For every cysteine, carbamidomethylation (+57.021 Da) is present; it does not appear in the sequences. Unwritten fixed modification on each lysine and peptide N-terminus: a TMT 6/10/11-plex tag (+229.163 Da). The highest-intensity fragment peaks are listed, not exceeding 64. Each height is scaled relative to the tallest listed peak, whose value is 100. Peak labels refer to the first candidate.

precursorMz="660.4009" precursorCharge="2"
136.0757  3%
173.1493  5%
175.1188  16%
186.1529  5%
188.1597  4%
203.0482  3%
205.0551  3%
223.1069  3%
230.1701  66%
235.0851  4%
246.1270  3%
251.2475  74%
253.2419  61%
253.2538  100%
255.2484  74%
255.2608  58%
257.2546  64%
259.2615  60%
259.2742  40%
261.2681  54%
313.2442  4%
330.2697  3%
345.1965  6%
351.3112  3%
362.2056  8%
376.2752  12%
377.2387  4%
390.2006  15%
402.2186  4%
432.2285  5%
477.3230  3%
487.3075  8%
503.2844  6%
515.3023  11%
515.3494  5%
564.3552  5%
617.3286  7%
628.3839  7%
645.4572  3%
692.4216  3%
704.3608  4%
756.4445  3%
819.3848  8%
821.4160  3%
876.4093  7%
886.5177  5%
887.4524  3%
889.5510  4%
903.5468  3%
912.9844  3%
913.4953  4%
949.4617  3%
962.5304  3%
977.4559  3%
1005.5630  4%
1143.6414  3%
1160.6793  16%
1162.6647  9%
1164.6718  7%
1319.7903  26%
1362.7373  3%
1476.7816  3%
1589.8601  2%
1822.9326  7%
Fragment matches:
- y1+, 376.2752
- y2+, 477.3230
- y3+, 564.3552
- b1+, 345.1965
- b2+, 402.2186
- b3+, 515.3023
- b4+, 628.3839
- b5+, 756.4445
- a3+, 487.3075
- p+, 1319.7903
- tag ion, 230.1701
ID: DGLIQSTK
Confidence in the match: 0.90
Calculated monoisotopic mass: 1318.7862 Da
Precursor mass error: +0.8 ppm
Backbone bonds with an ion: 7 of 7
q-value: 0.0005
Protein match: Uncharacterized protein (MGAL_10B015329, A0A8B6FEK6)
Taxon: Mytilus galloprovincialis
Neutral mass: 1318.787 Da

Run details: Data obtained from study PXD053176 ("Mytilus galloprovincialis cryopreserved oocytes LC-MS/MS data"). Derived from Mytilus galloprovincialis. Protease used: trypsin. Measurements were performed with LTQ Orbitrap Elite as the instrument.